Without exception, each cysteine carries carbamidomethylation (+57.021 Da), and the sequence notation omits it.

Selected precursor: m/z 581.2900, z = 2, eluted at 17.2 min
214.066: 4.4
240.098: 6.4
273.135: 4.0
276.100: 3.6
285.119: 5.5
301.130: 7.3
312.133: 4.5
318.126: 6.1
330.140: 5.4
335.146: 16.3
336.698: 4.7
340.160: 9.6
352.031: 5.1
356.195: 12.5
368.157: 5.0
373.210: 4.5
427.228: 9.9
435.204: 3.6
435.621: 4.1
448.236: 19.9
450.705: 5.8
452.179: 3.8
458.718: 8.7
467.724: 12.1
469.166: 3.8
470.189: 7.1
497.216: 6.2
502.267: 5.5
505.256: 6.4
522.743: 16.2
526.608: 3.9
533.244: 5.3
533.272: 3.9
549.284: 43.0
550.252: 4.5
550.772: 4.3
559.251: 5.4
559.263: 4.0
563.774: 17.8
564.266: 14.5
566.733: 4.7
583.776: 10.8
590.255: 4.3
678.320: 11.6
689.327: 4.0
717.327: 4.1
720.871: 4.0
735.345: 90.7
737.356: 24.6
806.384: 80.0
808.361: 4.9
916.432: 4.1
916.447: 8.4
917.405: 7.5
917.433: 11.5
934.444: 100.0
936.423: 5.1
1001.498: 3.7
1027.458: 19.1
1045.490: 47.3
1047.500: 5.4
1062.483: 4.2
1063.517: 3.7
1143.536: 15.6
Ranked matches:
1. VQQAGETLCR (0.65)
2. VQQAGETICR (0.30)
Observed mass: 1160.565 Da
Annotated peaks, assuming the first: y2-NH3+ (318.13), y2+ (335.15), b3+ (356.20), b4+ (427.23), y3+ (448.24), y8-H2O++ (458.72), y8++ (467.72), y9-H2O++ (522.74), y4+ (549.28), y5+ (678.32), y6-H2O+ (717.33), y6+ (735.35), y7+ (806.38), y8-H2O+ (916.43), y8-NH3+ (917.41), y8+ (934.44), y9-NH3+ (1045.49), y9+ (1062.48)

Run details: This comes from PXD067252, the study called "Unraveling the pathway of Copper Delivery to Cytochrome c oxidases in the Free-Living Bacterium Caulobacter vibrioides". The sample was prepared from Caulobacter vibrioides NA1000. Proteolytic enzyme: trypsin. Source instrument: timsTOF Pro.